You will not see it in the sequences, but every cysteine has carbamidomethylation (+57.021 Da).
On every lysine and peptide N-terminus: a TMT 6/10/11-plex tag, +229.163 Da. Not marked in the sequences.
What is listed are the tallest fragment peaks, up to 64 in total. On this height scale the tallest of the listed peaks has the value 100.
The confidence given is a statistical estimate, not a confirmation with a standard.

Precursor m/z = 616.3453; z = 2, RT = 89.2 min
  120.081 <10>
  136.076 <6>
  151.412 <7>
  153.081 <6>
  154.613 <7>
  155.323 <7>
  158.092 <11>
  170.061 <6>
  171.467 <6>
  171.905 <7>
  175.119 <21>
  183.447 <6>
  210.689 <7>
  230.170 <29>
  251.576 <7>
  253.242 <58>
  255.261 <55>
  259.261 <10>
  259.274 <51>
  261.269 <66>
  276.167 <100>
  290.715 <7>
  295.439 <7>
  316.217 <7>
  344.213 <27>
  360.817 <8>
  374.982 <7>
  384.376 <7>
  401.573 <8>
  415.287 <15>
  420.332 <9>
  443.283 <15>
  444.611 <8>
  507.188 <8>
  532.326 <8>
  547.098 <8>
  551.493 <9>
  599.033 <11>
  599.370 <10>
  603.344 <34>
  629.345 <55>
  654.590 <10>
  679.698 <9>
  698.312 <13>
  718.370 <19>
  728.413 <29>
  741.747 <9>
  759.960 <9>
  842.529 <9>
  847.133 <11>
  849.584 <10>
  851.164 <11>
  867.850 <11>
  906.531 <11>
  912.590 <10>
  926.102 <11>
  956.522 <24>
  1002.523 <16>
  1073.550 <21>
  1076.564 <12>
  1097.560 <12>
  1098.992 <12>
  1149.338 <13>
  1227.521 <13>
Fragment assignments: 175.119 (y1 +R) | 276.167 (y2 +T) | 603.344 (y5 +VLD) | 718.370 (y6 +N[Deamidated]) | 344.213 (b1 +N) | 443.283 (b2 +V) | 629.345 (b4 +AN[Deamidated]) | 728.413 (b5 +V) | 956.522 (b7 +LD) | 158.092 (y1-NH3) | 316.217 (a1) | 415.287 (a2) | 230.170 (cleaved tag)
ID: NVAN[Deamidated]VLDTR
Posterior probability: 0.99
Modified residues: deamidation on N4; Chemical formula: C49[13C]4H91N14[15N]O18; Calculated monoisotopic mass: 1230.6771 Da; Precursor error: -0.9 ppm; Explained intensity: 36%; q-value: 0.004; Source protein: Uncharacterized protein (MGAL_10B077567, A0A8B6HIW0); Residues: 70-78; Neutral mass: 1230.676 Da; Residues the ladder does not order: L6-D7

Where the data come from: The sample derives from Mytilus galloprovincialis. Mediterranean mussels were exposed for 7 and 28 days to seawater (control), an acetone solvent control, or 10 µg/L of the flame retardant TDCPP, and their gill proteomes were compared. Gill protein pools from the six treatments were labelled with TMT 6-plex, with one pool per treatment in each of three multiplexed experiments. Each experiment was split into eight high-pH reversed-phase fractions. Protease: trypsin. The experiment used LTQ Orbitrap Elite as its mass spectrometer.